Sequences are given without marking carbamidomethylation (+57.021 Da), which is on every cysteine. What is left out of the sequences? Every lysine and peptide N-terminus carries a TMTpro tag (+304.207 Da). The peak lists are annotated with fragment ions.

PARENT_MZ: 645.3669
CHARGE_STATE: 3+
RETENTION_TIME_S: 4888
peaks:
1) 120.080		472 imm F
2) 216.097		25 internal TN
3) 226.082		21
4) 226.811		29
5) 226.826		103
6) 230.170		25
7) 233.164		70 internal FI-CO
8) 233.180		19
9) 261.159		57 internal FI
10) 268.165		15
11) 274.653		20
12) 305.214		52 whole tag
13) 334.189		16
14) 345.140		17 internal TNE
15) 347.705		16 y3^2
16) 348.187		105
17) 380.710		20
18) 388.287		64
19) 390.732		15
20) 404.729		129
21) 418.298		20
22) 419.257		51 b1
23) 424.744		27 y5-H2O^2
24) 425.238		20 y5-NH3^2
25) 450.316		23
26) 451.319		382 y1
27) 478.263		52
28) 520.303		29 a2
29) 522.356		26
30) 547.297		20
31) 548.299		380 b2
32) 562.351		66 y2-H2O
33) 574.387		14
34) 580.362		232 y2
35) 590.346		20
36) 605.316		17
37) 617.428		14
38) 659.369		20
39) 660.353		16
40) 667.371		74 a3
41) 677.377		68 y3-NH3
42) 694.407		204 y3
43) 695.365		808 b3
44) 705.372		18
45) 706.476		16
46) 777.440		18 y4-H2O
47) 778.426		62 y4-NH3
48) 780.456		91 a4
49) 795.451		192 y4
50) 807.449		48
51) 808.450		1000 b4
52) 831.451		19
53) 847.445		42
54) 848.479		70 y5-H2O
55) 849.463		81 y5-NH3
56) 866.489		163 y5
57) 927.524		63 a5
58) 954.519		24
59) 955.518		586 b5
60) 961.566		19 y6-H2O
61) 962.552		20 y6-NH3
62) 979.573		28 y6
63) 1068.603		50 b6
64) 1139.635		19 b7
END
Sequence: NEFIFIATNEK
Match probability: 0.99
Mods: only the fixed ones
Explained intensity: 85%
Backbone bonds with an ion: 10 of 10
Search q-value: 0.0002
Measured neutral mass: 1933.079 Da

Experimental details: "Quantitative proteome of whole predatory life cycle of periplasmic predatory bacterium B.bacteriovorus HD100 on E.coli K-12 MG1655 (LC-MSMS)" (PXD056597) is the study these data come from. Sample species: Bdellovibrio bacteriovorus HD100. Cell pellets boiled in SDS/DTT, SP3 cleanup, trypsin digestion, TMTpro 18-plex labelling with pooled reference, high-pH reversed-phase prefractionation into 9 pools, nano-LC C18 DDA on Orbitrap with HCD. Enzyme: trypsin. Instrument = Orbitrap Fusion Lumos.